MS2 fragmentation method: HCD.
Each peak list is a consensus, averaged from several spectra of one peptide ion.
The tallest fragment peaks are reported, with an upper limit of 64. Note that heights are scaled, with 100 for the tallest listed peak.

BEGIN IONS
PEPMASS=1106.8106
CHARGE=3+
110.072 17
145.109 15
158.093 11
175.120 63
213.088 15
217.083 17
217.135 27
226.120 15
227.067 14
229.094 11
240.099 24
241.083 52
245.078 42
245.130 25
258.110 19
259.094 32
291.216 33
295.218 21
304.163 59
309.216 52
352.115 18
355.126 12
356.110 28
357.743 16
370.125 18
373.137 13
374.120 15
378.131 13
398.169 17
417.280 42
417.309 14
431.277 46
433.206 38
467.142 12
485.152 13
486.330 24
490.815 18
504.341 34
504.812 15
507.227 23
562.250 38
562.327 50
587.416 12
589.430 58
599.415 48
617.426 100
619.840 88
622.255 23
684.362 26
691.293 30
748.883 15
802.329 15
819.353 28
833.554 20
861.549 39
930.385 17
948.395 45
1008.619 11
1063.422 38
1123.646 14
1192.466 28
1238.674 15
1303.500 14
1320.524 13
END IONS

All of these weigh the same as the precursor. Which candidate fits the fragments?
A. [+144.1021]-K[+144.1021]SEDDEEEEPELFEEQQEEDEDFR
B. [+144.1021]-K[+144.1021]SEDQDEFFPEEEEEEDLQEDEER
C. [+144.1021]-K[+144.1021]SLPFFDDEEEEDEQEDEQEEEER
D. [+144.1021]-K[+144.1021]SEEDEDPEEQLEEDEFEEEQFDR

Choose C, [+144.1021]-K[+144.1021]SLPFFDDEEEEDEQEDEQEEEER.

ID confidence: confident
Labelled peaks:
175.120	y1
304.163	y2
433.206	y3
562.250	y4
691.293	y5
819.353	y6
948.395	y7
1063.422	y8
1192.466	y9
1320.524	y10
417.309	b1
504.341	b2
617.426	b3
309.216	b3++
357.743	b4++
861.549	b5
431.277	b5++
1008.619	b6
504.812	b6++
1123.646	b7
562.327	b7++
1238.674	b8
619.840	b8++
684.362	b9++
748.883	b10++
158.093	y1-NH3
802.329	y6-NH3
930.385	y7-H2O
1303.500	y10-NH3
486.330	b2-H2O
599.415	b3-H2O
589.430	a3
833.554	a5
217.083	int DE-CO
217.135	int PF-CO
227.067	int DE-H2O
240.099	int EQ-H2O
241.083	int EE-H2O
245.078	int DE
245.130	int PF
258.110	int EQ
259.094	int EE
355.126	int DEQ-H2O
356.110	int DEE-H2O
373.137	int DEQ
374.120	int DEE
378.131	int FDD
507.227	int PFFD
622.255	int PFFDD
145.109	whole tag